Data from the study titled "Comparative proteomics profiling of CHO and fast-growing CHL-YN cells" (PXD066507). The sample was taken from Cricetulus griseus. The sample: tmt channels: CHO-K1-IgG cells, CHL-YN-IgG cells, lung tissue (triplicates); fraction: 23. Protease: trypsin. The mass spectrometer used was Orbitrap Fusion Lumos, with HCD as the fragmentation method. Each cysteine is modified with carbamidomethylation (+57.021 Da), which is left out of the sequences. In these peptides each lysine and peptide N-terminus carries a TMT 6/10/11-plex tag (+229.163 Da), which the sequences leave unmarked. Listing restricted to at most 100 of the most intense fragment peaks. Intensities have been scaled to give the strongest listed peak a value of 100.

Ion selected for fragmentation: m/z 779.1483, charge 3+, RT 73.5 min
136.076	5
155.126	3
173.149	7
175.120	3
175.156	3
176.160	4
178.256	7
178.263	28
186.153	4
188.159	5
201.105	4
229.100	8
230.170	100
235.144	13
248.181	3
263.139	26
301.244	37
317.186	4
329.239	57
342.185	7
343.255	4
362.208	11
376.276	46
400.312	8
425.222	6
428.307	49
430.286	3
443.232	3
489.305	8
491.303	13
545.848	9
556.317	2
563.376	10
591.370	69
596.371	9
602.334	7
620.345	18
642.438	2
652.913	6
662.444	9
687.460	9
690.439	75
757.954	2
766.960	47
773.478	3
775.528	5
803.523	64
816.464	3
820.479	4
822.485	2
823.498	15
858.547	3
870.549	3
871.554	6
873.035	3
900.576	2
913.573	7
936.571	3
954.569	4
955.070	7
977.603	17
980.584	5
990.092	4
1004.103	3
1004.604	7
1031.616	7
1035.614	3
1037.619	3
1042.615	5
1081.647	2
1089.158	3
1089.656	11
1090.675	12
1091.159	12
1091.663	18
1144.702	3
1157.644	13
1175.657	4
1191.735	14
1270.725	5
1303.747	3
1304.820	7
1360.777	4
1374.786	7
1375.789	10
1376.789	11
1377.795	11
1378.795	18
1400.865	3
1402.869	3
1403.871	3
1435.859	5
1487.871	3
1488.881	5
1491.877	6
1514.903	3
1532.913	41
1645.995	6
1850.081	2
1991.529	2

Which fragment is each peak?
376.276 = y1 +K, 491.303 = y2 +D, 620.345 = y3 +E, 977.603 = y4 +K, 489.305 = y4^2, 545.848 = y5^2 +I, 1191.735 = y6 +T, 596.371 = y6^2, 1304.820 = y7 +L, 652.913 = y7^2, 1435.859 = y8 +M, 1532.913 = y9 +P, 766.960 = y9^2, 1645.995 = y10 +L, 823.498 = y10^2, 873.035 = y11^2 +V, 954.569 = y12^2 +Y, 1004.103 = y13^2 +V, 329.239 = b1 +V, 428.307 = b2 +V, 591.370 = b3 +Y, 690.439 = b4 +V, 803.523 = b5 +L, 900.576 = b6 +P, 1031.616 = b7 +M, 1144.702 = b8 +L, 858.547 = b11^2 +TIK, 980.584 = b13^2 +ED, 602.334 = y3-18, 1514.903 = y9-18, 757.954 = y9-18^2, 301.244 = a1, 400.312 = a2, 563.376 = a3, 662.444 = a4, 775.528 = a5, 773.478 = prec-17^3, 201.105 = int(PM-28), 229.100 = int(PM), 235.144 = int(VY-28), 263.139 = int(VY), 342.185 = int(LPM), 362.208 = int(VYV), 443.232 = int(PMLT), 556.317 = int(PMLTI), 913.573 = int(PMLTIK), 136.076 = Imm-Y, 230.170 = cleaved tag, 955.070 = y12^2 isotope, 1004.604 = y13^2 isotope

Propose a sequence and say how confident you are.
VVYVLPMLTIKEDK (99%)